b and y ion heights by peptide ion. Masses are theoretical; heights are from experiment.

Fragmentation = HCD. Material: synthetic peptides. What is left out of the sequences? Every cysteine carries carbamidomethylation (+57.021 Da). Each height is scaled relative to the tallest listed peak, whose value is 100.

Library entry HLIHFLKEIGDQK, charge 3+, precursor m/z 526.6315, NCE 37
147.113, 29 = y1
251.150, 100 = b2
275.171, 24 = y2
324.684, 15 = b5^2
364.234, 33 = b3
381.227, 7 = b6^2
390.198, 7 = y3
445.274, 5 = b7^2
447.220, 26 = y4
501.293, 59 = b4
509.795, 21 = b8^2
539.301, 17 = y9^2
560.304, 24 = y5
607.830, 8 = y10^2
648.362, 26 = b5
652.362, 7 = b11^2
664.372, 4 = y11^2
689.346, 19 = y6
761.446, 18 = b6
817.441, 25 = y7
930.525, 11 = y8
1077.594, 11 = y9

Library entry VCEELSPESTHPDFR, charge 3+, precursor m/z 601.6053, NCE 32
175.119, 6 = y1
260.106, 40 = b2
322.187, 100 = y2
336.167, 4 = y5^2
386.690, 2 = y6^2
389.149, 9 = b3
430.206, 5 = y7^2
437.214, 3 = y3
494.728, 4 = y8^2
518.192, 5 = b4
534.267, 54 = y4
543.254, 74 = y9^2
586.770, 45 = y10^2
643.312, 11 = y11^2
671.326, 15 = y5
707.833, 11 = y12^2
772.374, 17 = y6
852.370, 7 = y14^2
859.406, 16 = y7
988.448, 7 = y8
1085.501, 39 = y9
1172.533, 12 = y10
1285.617, 3 = y11

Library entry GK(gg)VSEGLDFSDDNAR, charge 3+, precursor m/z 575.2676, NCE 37
175.119, 20 = y1
246.156, 7 = y2
300.167, 7 = b2
360.199, 36 = y3
399.235, 14 = b3
475.226, 39 = y4
486.267, 4 = b4
590.253, 50 = y5
615.310, 7 = b5
672.331, 17 = b6
677.285, 100 = y6
785.415, 6 = b7
824.353, 32 = y7
900.442, 9 = b8
939.380, 27 = y8

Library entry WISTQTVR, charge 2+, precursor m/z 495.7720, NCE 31
175.119, 5 = y1
274.187, 2 = y2
300.171, 4 = b2
375.235, 3 = y3
503.294, 4 = y4
604.341, 10 = y5
691.373, 100 = y6
804.457, 21 = y7

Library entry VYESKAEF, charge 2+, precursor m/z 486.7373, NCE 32
166.086, 41 = y1
263.139, 45 = b2
366.166, 4 = y3
392.182, 3 = b3
437.203, 10 = y7^2
494.261, 33 = y4
581.293, 64 = y5
710.336, 100 = y6
807.388, 9 = b7
873.399, 65 = y7

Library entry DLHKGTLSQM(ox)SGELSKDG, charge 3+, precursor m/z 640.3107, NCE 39
191.066, 15 = y2
229.118, 10 = b2
319.161, 63 = y3
366.177, 100 = b3
406.193, 63 = y4
426.732, 5 = b8^2
494.272, 20 = b4
519.277, 27 = y5
551.294, 14 = b5
648.320, 6 = y6
652.341, 19 = b6
705.341, 19 = y7
765.425, 18 = b7
792.373, 23 = y8
852.457, 13 = b8
939.409, 5 = y9
980.516, 7 = b9

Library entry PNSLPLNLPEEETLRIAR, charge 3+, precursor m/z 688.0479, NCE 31
175.119, 2 = y1
212.103, 10 = b2
299.135, 18 = b3
412.219, 5 = b4
494.283, 1 = y8^2
607.330, 8 = y10^2
663.872, 4 = y11^2
720.894, 6 = y12^2
777.436, 5 = y13^2
825.962, 100 = y14^2
882.504, 6 = y15^2
926.020, 17 = y16^2
983.042, 10 = y17^2
1213.654, 2 = y10

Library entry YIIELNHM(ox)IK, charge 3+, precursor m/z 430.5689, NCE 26
147.113, 3 = y1
260.197, 1 = y2
277.155, 11 = b2
329.671, 1 = y5^2
386.213, 10 = y6^2
407.232, 2 = y3
442.237, 4 = b7^2
450.734, 16 = y7^2
507.276, 100 = y8^2
544.291, 5 = y4
563.818, 22 = y9^2
658.334, 7 = y5
771.418, 14 = y6
900.461, 10 = y7

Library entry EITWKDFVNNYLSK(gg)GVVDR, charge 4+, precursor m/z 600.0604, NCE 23
175.119, 2 = y1
195.111, 3 = y3^2
243.134, 9 = b2
244.645, 1 = y4^2
273.156, 1 = y5^2
290.146, 6 = y2
387.195, 2 = b6^2
389.214, 26 = y3
394.225, 7 = y6^2
422.226, 1 = y10^3
437.741, 15 = y7^2
460.241, 6 = y11^3
488.283, 5 = y4
493.263, 4 = y12^3
494.283, 27 = y8^2
542.286, 2 = y13^3
545.304, 25 = y5
575.814, 14 = y9^2
618.312, 1 = b14^3
623.327, 12 = y15^3
632.836, 20 = y10^2
685.353, 17 = y16^3
689.857, 56 = y11^2
705.838, 2 = b11^2
719.036, 58 = y17^3
739.392, 7 = y12^2
756.731, 2 = y18^3
773.383, 1 = b6
787.442, 100 = y6
812.926, 1 = y13^2
870.439, 2 = y14^2
874.474, 7 = y7
920.451, 2 = b7
987.558, 3 = y8

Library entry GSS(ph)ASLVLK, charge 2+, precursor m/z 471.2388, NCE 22
145.061, 63 = b2
147.113, 49 = y1
260.197, 60 = y2
312.059, 20 = b3
359.265, 29 = y3
383.096, 4 = b4
399.212, 7 = y7^2
442.728, 35 = y8^2
470.128, 6 = b5
472.349, 25 = y4
559.381, 81 = y5
630.419, 60 = y6
682.281, 8 = b7
797.417, 100 = y7